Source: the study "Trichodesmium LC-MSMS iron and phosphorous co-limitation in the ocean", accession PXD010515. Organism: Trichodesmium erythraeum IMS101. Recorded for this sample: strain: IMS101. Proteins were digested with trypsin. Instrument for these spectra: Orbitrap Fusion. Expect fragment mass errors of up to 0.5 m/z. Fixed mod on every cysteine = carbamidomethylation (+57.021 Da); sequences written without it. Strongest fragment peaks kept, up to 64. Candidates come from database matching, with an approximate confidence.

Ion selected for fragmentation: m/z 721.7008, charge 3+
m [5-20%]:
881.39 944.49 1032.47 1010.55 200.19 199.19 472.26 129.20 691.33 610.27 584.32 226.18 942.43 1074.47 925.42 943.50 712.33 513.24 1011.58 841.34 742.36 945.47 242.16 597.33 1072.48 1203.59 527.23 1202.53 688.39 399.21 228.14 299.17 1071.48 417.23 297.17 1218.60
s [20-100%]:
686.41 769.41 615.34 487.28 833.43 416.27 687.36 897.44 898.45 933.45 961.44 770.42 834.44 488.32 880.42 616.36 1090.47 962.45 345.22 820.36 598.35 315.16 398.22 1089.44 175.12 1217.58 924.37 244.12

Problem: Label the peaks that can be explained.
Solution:
y1	175.12
b2-H2O	226.18
b2	244.12
b3-H2O	297.17
b3	315.16
y3	345.22
y4-H2O	398.22
y4	416.27
y4 isotope	417.23
y5	487.28
b5	513.24
b6	584.32
y6-H2O	597.33
y6-NH3	598.35
y6	615.34
y6 isotope	616.36
y7	686.41
y7 isotope	687.36
b7	712.33
y8	833.43
y8 isotope	834.44
b8	841.34
b9	942.43
y9-NH3	944.49
y9-NH3 isotope	945.47
y9	961.44
y9 isotope	962.45
b10-H2O	1071.48
y10	1074.47
b10	1089.44
b11	1202.53

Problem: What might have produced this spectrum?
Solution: {"DKAPTAQETFLQM[+15.9949]AQAAGLR": "secure"}

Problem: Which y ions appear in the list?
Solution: y1, y3, y4, y5, y6, y7, y8, y9 and y10.

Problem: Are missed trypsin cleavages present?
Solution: missed=1; after K2.

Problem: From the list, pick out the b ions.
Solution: b2, b3, b5, b6, b7, b8, b9, b10 and b11.